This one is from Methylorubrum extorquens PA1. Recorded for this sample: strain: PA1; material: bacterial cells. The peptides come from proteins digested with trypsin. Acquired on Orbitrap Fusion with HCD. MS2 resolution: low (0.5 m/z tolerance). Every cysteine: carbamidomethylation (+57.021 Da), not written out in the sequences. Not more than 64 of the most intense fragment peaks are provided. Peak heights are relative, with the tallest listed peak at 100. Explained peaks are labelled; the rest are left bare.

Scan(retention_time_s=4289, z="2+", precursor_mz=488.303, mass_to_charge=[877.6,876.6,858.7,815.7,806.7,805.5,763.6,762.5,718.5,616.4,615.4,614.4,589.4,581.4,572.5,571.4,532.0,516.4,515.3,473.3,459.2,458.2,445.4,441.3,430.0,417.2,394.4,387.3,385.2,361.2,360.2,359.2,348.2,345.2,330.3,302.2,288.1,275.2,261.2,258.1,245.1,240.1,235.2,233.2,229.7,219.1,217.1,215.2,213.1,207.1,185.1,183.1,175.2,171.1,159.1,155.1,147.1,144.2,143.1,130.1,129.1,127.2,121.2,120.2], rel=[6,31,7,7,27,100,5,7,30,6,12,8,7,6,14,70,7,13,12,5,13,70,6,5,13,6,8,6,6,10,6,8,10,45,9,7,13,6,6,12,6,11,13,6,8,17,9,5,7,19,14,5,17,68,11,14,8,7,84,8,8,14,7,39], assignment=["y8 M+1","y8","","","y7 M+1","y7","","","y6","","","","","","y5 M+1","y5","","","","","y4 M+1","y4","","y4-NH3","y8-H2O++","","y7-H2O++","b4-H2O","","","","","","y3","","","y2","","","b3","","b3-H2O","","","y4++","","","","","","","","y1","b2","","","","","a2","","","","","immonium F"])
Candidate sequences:
#1 VASFLLGLR - near certain, 99%
Mods: none; Calculated mass: 974.5913 Da; Matched intensity: 66%; Backbone bonds with an ion: 8 of 8